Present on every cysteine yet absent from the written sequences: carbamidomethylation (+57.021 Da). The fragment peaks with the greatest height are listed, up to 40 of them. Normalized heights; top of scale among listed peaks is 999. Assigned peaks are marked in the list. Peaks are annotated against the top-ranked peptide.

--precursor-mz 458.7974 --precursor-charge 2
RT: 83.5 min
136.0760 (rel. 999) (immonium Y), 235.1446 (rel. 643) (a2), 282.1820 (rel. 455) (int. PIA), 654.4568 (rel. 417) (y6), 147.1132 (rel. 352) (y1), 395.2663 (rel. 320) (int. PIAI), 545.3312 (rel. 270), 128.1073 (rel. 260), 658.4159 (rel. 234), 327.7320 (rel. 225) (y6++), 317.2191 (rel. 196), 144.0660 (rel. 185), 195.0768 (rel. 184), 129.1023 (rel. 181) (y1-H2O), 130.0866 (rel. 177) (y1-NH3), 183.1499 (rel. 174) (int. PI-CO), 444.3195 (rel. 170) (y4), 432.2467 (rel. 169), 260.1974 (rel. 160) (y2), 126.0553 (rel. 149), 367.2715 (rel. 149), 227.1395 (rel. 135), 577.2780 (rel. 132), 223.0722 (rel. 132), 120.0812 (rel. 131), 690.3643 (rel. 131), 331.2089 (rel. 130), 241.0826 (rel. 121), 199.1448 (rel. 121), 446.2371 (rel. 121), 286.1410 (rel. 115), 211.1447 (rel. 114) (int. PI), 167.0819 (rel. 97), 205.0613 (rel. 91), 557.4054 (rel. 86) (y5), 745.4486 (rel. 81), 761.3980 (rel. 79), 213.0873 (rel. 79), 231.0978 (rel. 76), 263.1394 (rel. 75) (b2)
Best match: VYPIAIIK
P(correct): 65%
Other contenders: VYPIAILK 30%
These differ only by I and L, which have the same mass.
Measured neutral mass: 915.580 Da

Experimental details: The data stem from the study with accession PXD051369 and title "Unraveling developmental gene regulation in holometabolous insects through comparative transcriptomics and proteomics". Taxonomy: Bombyx mori. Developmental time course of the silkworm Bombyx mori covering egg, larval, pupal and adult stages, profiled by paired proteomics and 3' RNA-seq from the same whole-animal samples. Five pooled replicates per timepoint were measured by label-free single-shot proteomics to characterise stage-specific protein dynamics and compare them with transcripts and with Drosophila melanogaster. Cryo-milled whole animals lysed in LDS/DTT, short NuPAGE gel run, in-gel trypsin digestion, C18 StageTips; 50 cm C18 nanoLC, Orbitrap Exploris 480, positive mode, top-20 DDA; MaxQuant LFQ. The sample: material: whole animal; time: pupa, day 3 post-pupation; stage: pupa. Proteins were subjected to digestion with trypsin. Run on Orbitrap Exploris 480, fragmented with HCD.